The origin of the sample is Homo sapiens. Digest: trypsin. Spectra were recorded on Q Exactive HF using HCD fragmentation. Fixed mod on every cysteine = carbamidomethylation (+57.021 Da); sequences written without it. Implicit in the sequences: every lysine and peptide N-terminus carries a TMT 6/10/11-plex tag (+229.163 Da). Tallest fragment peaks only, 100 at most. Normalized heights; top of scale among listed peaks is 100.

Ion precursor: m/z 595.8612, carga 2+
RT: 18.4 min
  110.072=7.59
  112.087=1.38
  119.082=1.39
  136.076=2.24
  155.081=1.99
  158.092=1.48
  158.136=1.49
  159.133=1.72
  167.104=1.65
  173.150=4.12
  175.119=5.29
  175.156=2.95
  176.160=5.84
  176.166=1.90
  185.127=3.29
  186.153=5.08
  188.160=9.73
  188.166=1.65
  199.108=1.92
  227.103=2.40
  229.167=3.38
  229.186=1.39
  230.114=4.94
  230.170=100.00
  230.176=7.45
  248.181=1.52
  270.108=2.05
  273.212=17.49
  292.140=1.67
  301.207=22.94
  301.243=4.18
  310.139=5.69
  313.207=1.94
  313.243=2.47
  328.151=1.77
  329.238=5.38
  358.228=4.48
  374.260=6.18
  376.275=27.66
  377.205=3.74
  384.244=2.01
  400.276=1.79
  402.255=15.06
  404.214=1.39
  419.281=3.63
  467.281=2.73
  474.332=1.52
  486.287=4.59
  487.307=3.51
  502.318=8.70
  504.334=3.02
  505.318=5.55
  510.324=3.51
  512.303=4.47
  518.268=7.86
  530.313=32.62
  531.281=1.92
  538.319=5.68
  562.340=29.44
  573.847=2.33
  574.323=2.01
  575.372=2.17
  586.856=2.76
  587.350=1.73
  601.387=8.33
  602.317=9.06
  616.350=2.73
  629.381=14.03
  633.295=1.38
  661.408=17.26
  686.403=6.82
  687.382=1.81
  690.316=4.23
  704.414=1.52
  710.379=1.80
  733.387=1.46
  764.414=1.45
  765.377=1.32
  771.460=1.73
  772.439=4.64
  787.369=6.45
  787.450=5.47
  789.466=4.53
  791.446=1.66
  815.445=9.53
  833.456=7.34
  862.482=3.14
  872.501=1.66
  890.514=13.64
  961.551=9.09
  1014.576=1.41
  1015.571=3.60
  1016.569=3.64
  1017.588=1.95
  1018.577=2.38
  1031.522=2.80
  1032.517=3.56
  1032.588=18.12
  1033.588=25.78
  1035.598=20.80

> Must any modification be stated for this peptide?
No modification to report.

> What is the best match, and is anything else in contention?
ATQVGEK
P(correct): 99%

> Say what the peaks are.
  230.170 tag ion
  273.212 a(1)+
  301.207 b(1)+
  374.260 a(2)+
  376.275 y(1)+
  384.244 b(2)-H2O+
  402.255 b(2)+
  487.307 y(2)-H2O+
  502.318 a(3)+
  505.318 y(2)+
  512.303 b(3)-H2O+
  530.313 b(3)+
  562.340 y(3)+
  586.856 precursor-H2O++
  587.350 precursor-NH3++
  601.387 a(4)+
  629.381 b(4)+
  661.408 y(4)+
  686.403 b(5)+
  771.460 y(5)-H2O+
  772.439 y(5)-NH3+
  787.450 a(6)+
  789.466 y(5)+
  815.445 b(6)+
  872.501 y(6)-H2O+
  890.514 y(6)+

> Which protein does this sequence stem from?
Vasodilator-stimulated phosphoprotein (VASP, P50552), residues 277 to 283.